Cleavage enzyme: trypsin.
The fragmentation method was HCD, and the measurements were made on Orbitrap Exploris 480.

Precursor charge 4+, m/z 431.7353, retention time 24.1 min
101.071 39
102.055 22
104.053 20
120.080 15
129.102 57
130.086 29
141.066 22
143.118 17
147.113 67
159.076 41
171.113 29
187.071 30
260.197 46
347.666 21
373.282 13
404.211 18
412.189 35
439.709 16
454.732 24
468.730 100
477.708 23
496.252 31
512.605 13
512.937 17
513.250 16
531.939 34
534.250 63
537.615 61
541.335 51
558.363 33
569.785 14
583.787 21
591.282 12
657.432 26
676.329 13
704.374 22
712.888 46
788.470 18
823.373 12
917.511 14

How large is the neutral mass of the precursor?
That works out to 1722.912 Da: (m/z − 1.00728) × 4.

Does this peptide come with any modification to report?
Negative.

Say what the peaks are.
147.113 is y1 | 260.197 is y2 | 373.282 is y3 | 558.363 is y5 | 657.432 is y6 | 788.470 is y7 | 917.511 is y8 | 712.888 is y13++ | 537.615 is y15+++ | 171.113 is b2 | 404.211 is b8++ | 468.730 is b9++ | 534.250 is b10++ | 583.787 is b11++ | 676.329 is b13++ | 129.102 is y1-H2O | 130.086 is y1-NH3 | 541.335 is y5-NH3 | 704.374 is y13-NH3++ | 143.118 is a2 | 159.076 is internal-GE-CO | 187.071 is internal-GE | 101.071 is Q immonium | 102.055 is E immonium | 104.053 is M immonium

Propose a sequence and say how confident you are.
1. LGEGNKAHEMVQGLLK (secure)

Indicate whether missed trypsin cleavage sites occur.
After K6; 1 in total.